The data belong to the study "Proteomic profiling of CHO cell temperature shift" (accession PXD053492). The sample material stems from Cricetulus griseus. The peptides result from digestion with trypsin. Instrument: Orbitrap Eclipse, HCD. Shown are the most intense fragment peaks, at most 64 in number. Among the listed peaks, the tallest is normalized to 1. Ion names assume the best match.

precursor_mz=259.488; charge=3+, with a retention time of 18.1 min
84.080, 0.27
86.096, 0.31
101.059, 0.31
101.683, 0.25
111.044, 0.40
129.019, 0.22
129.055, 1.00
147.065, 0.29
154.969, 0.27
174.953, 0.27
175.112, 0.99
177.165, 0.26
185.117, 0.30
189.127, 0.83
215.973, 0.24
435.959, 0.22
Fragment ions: 185.117: y3 2+
Hits:
1. RGPPPPR	60%
Precursor neutral mass: 775.442 Da